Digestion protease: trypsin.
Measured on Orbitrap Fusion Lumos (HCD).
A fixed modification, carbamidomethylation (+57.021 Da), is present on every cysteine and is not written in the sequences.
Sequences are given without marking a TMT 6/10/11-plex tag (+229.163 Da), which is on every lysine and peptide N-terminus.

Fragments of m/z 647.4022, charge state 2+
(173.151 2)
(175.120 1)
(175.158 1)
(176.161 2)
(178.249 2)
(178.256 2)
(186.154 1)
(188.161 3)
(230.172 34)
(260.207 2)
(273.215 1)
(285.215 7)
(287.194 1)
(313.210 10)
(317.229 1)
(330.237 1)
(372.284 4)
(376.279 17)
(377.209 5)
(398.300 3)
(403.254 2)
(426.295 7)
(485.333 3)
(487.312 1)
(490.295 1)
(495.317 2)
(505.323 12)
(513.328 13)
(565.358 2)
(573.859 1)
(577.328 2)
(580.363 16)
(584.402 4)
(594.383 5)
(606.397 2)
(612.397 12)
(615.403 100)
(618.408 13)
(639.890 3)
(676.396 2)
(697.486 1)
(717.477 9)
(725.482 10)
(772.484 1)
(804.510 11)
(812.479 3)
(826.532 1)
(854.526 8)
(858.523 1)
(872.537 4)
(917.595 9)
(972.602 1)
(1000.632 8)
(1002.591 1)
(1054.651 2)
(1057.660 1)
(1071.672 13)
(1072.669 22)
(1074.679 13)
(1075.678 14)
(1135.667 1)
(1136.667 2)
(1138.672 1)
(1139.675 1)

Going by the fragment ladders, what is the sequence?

Neutral mass 1292.790 Da (precursor m/z 647.4022, 2+).

Reading the y ions from the C-terminus, with water plus a proton (19.018) as the start:
y1 376.279: +357.261 = K(+229.16)
y2 505.323: +129.044 = E
y3 618.408: +113.085 = L/I
y4 717.477: +99.069 = V
y5 804.510: +87.033 = S
y6 917.595: +113.085 = L/I
MH+ exceeds the last y ion by 376.20, corresponding to M(+15.99) with the terminal +229.16

b ions, from the N-terminus, starting at a proton (1.007):
b1 377.209: +376.202 = M(+15.99) with the terminal +229.16
b2 490.295: +113.086 = L/I
b3 577.328: +87.033 = S
b4 676.396: +99.068 = V
What is left from the last b ion to MH+ less water: 599.39 = an open gap

It matches M(ox)LSVIEK, which is 1292.778 Da by calculation. The ladders do not distinguish L from I.

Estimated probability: 0.99
Interpreted peaks: cleaved tag (230.172) | y1 (376.279) | b1 (377.209) | b2-64 (426.295) | y2-18 (487.312) | b2 (490.295) | y2 (505.323) | b3-64 (513.328) | b3 (577.328) | b4-64 (612.397) | p-64^2 (615.403) | y3 (618.408) | b4 (676.396) | y4 (717.477) | b5-64 (725.482) | y5 (804.510) | b6-64 (854.526) | y6 (917.595)